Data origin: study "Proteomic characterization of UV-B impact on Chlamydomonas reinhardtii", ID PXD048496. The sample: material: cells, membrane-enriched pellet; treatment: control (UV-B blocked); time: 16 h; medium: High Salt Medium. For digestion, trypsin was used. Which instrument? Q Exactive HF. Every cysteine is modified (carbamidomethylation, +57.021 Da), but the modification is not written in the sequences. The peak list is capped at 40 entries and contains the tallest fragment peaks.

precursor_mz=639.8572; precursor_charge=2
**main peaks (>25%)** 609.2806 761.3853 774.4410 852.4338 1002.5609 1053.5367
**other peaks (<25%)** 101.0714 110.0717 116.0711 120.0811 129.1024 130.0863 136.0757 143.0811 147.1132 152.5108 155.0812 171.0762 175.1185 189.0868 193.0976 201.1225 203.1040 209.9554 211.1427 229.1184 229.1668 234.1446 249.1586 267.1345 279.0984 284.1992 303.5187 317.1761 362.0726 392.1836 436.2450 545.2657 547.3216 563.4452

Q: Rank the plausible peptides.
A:
- IYDLNLATSLR (prob. 98%)

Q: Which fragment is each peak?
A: 175.1185: y(1) | 547.3216: y(5) | 774.4410: y(7) | 1002.5609: y(9) | 392.1836: b(3) | 249.1586: a(2) | 171.0762: int. TS-H2O | 189.0868: int. TS | 201.1225: int. SL | 229.1184: int. DL | 279.0984: int. YD | 136.0757: immonium Y

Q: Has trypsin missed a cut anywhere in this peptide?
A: Zero missed sites.

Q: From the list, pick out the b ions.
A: b3.